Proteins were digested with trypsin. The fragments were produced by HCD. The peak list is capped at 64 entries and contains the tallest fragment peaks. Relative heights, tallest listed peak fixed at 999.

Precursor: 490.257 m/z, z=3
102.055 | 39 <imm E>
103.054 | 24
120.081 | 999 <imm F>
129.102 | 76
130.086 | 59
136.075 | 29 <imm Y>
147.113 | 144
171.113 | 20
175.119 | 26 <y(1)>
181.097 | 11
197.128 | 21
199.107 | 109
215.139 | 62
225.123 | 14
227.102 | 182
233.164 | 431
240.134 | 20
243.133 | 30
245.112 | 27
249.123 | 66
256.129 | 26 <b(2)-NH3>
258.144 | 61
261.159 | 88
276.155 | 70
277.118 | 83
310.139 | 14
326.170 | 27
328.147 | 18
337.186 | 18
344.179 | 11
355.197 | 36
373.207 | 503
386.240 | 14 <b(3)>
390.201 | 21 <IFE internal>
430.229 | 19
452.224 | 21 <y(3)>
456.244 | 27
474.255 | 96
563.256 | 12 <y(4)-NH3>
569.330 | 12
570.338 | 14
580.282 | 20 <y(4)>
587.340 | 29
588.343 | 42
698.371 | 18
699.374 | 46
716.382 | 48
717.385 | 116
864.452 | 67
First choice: SK(+57.02)IFENLQNYR
Confidence: 20%
Next best: (+57.02)-SKIFENLQNYR (prob. 15%)
Neutral mass: 1467.749 Da